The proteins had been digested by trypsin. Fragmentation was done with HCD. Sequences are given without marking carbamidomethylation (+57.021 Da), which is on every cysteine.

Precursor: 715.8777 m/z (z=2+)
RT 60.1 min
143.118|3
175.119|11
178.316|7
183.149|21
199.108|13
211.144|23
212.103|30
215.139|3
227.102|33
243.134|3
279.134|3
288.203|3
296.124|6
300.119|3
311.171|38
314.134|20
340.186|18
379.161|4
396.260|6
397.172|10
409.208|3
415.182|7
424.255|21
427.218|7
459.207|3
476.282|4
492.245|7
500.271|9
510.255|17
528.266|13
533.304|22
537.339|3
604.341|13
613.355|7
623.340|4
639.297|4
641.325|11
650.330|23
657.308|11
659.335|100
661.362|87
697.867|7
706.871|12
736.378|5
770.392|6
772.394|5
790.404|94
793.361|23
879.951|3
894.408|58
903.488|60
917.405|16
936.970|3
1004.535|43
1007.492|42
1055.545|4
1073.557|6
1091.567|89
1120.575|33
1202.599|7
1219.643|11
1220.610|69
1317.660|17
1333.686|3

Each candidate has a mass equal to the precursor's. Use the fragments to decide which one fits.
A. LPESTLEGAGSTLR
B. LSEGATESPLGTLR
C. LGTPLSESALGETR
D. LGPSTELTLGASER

Candidate A. Ion matches (b and y): 18 for A, 4 for B, 3 for C and 3 for D.

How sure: 99%
Peak assignments: 175.119 is y1; 183.149 is a2; 199.108 is int(PE-CO); 211.144 is b2; 215.139 is int(TL); 227.102 is int(PE); 243.134 is int(LE); 288.203 is y2; 296.124 is int(PES-H2O); 314.134 is int(PES); 340.186 is b3; 409.208 is b4-H2O; 415.182 is int(PEST); 427.218 is b4; 476.282 is y4; 500.271 is a5; 510.255 is b5-H2O; 528.266 is b5; 533.304 is y5; 604.341 is y6; 623.340 is b6-H2O; 650.330 is y13-H2O++; 657.308 is int(PESTLE); 659.335 is y13++; 661.362 is y7; 706.871 is prec-H2O++; 770.392 is b7; 772.394 is y8-H2O; 790.404 is y8; 903.488 is y9; 1004.535 is y10; 1073.557 is y11-H2O; 1091.567 is y11; 1202.599 is y12-H2O; 1220.610 is y12; 1317.660 is y13